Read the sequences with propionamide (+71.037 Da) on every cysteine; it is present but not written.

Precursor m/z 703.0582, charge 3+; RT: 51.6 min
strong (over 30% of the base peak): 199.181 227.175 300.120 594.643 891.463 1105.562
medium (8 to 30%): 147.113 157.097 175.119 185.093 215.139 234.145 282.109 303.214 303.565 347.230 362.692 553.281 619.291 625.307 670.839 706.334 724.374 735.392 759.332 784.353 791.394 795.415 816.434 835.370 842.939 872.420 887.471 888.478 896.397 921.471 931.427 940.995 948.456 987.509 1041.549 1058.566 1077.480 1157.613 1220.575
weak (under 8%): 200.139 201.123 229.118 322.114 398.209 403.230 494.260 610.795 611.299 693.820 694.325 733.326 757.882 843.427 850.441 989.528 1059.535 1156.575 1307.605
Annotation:
175.119,y1
199.181,a2
227.175,b2
303.214,y2
494.260,y8++
594.643,y16+++
625.307,PGIYGH internal
757.882,y13++
791.394,y6
842.939,y15++
891.463,y16++
940.995,y17++
987.509,y8
1157.613,y10
Possible sequences:
#1 ILVPGIYGHVAPVTEEEKR (very high)
Precursor mass error: +2.6 ppm
Matched intensity: 40%
Bonds covered: 9 of 18
From protein: Carnosine dipeptidase 1 (CNDP1, F1MWP9)
Protein positions: 290-308
Organism: Bos taurus
Measured neutral mass: 2106.153 Da
Residues the ladder does not order: G5-I6, Y7-H9, V10-A11, P12-V13, T14-E17

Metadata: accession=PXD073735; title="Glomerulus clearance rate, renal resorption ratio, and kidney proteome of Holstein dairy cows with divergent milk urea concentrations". Biological source: Bos taurus. The peptides result from digestion with trypsin. Mass spectrometer: Q Exactive HF.